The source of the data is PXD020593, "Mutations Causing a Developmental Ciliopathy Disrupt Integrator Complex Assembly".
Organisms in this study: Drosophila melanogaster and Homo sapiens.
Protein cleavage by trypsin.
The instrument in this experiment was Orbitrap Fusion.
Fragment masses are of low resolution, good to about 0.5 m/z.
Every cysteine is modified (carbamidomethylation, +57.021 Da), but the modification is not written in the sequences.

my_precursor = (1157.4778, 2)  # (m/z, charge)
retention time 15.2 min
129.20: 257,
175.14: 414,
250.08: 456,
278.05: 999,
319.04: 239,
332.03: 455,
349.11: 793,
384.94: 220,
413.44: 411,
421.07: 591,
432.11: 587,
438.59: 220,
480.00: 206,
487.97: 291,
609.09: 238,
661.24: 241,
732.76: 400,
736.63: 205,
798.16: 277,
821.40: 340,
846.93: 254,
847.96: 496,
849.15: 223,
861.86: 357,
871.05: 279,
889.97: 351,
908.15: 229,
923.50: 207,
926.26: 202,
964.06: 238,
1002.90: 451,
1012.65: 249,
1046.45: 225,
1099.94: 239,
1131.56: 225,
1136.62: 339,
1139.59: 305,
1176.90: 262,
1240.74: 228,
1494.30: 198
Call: NYAADSPTSQEEAECSAAGAER - 90%
Formula: C91H140N28O41S; Explained intensity: 37%; Protein match: Moesin/ezrin/radixin homolog 1 (Cdep, A8JQT5); Protein's organism: Drosophila melanogaster; Precursor neutral mass: 2312.941 Da; Order taken from the database: N1-Y2, A4-S6, S9-E14, S16-A18, G19-E21
What each peak is: {"y1": 175.14, "a2": 250.08, "b2": 278.05, "b3-NH3": 332.03, "b3": 349.11, "y4": 432.11, "y7": 661.24, "y15++": 798.16, "y8": 821.40, "y16++": 846.93, "y14": 1494.30}